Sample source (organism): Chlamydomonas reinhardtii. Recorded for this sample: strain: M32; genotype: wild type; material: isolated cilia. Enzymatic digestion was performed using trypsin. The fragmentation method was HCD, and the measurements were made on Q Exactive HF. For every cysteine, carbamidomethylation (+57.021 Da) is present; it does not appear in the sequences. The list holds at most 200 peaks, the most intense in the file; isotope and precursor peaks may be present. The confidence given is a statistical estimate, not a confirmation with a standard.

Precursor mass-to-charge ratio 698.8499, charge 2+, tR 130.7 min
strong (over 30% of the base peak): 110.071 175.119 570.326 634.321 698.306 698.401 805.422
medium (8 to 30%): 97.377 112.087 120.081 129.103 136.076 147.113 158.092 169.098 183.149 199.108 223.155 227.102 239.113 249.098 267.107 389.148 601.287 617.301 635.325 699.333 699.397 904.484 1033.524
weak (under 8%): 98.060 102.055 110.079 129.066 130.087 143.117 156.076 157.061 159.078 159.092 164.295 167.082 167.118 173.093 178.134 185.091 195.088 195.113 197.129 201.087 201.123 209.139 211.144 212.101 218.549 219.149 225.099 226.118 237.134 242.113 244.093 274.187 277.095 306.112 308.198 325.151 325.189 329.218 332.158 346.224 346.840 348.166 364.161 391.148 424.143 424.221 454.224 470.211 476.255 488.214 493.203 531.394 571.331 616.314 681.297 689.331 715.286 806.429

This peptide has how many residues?
12 residues long.

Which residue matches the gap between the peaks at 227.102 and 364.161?
The separation is 137.059, consistent with histidine (H) at residue mass 137.059.

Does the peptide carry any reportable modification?
No.

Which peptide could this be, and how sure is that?
PEHEVPSFAEVR
Estimated probability: 0.99
Alternative assignments: nothing close

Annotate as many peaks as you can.
175.12 y1 +R, 274.19 y2 +V, 805.42 y7, 904.48 y8 +V, 1033.52 y9 +E, 227.10 b2 +PE, 364.16 b3 +H, 493.20 b4 +E, 689.33 b6 +VP, 158.09 y1-NH3, 199.11 a2, 332.16 internal-PSF, 102.06 E immonium, 110.07 H immonium, 112.09 R-NH3 immonium, 120.08 F immonium, 806.43 y7 iso1

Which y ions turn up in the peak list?
y1, y2, y7, y8 and y9.

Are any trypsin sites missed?
None present.